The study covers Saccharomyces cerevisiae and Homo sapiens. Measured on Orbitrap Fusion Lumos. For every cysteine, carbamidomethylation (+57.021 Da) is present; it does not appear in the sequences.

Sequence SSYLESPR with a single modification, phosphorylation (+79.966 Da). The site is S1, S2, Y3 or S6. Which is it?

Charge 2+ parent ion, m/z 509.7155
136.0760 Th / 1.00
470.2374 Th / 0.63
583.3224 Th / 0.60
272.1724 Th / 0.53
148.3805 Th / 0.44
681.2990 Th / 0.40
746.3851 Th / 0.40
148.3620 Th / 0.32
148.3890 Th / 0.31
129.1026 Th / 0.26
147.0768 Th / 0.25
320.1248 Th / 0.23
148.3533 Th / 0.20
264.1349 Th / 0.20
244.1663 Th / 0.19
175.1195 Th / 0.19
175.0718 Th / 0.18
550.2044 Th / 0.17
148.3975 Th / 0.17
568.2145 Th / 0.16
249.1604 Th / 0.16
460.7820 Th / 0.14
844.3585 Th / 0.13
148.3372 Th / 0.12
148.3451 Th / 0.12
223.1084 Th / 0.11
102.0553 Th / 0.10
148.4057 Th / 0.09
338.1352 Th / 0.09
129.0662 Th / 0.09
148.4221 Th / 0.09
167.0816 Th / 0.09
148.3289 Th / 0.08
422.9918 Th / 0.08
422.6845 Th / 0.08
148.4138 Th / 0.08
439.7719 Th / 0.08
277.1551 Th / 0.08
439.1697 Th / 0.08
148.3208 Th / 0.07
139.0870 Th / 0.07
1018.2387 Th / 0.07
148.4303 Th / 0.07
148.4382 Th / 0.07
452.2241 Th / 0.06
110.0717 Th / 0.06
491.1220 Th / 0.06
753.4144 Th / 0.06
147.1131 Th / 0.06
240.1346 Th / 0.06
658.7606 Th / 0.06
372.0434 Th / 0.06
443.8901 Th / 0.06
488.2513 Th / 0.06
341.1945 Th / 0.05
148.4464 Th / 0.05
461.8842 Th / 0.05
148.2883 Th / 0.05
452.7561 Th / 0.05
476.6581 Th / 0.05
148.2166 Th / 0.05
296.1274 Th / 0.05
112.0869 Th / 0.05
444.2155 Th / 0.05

The assignment to S6 agrees with b3+ at 338.1352, y4+ at 568.2145 and y5+ at 681.2990, while the assignment to Y3 does not. S6 fits b2+ at 175.0718, y4+ at 568.2145 and y5+ at 681.2990; the alternative, S2, fails to. On the basis of b2+ at 175.0718, y4+ at 568.2145 and y5+ at 681.2990, the site that fits is S6, not S1. With the modification at S6, the peptide reads SSYLES[+79.9663]PR.

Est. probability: 0.99
Peaks accounted for:
136.0760 → Imm-Y
470.2374 → y4-H3PO4+
583.3224 → y5-H3PO4+
272.1724 → y2+
681.2990 → y5+
746.3851 → y6-H3PO4+
147.0768 → a2+
320.1248 → b3-H2O+
175.1195 → y1+
175.0718 → b2+
550.2044 → y4-H2O+
568.2145 → y4+
249.1604 → internal YL-CO
844.3585 → y6+
102.0553 → Imm-E
338.1352 → b3+
422.6845 → y6++
277.1551 → internal YL
439.1697 → y3+
341.1945 → y3-H3PO4+
112.0869 → Imm-R-NH3